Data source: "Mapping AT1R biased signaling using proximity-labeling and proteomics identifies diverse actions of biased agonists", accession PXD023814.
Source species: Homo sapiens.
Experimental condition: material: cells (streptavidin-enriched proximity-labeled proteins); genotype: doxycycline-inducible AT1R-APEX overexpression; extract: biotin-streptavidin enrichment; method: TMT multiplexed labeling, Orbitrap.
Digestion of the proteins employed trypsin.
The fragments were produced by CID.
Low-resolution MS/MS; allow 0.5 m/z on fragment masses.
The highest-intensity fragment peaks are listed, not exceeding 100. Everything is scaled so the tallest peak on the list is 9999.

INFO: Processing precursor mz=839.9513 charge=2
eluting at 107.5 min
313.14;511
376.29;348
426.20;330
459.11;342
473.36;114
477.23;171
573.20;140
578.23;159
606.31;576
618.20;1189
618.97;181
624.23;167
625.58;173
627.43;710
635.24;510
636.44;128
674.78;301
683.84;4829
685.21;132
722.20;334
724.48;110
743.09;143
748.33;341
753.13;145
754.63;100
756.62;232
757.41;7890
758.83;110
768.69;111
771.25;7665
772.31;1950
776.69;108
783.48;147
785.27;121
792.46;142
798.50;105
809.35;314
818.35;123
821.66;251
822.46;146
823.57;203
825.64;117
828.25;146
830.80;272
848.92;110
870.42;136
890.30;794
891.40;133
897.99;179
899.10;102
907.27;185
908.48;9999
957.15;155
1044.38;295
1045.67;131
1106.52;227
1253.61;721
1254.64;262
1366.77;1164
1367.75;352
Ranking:
#1 [TMT6plex]-YEISSVPTFLFF, near certain, 99%
PTMs: a TMT 6/10/11-plex tag on the N-terminus | Elemental formula: C81[13C]4H120N13[15N]O21 | Monoisotopic mass: 1677.8857 Da | Bonds covered: 7 of 11 | Taxon: Homo sapiens | Observed mass: 1677.888 Da | Order not fixed by the main ion series: Y1-I3, P7-T8
Assignments: [(313.14, "y2"), (426.20, "y3"), (618.20, "b3-NH3"), (635.24, "b3"), (722.20, "b4"), (771.25, "y6"), (772.31, "y6 isotope"), (809.35, "b5"), (890.30, "b6-H2O"), (891.40, "b6-H2O isotope"), (908.48, "b6"), (1044.38, "y9"), (1106.52, "b8"), (1253.61, "b9"), (1254.64, "b9 isotope"), (1366.77, "b10"), (1367.75, "b10 isotope")]